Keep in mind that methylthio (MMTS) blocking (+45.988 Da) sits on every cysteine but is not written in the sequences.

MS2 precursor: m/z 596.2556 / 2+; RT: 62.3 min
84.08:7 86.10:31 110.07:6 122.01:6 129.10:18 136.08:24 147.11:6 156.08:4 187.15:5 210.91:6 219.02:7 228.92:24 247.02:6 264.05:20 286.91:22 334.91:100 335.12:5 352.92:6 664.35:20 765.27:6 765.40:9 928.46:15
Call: CNYTSSELTK (prob. 90%)
PTMs: only the fixed ones; Precursor mass error: +1.6 ppm; From protein: Glutamate 5-kinase (PRO1, P32264); Precursor neutral mass: 1190.497 Da; Order taken from the database: C1-N2, S5-T9
Matched peaks: 84.08 [imm K-NH3], 86.10 [imm L/I], 122.01 [a1], 129.10 [y1-H2O], 136.08 [imm Y], 147.11 [y1], 247.02 [b2-NH3], 264.05 [b2], 664.35 [y6], 765.40 [y7], 928.46 [y8]

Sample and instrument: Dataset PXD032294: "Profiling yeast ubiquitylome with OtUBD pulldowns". The origin of the sample is Saccharomyces cerevisiae. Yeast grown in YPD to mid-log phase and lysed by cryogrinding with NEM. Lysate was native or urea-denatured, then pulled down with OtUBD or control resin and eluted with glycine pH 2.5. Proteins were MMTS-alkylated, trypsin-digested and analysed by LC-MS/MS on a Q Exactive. Digestion of the proteins employed trypsin. Recorded on Q Exactive.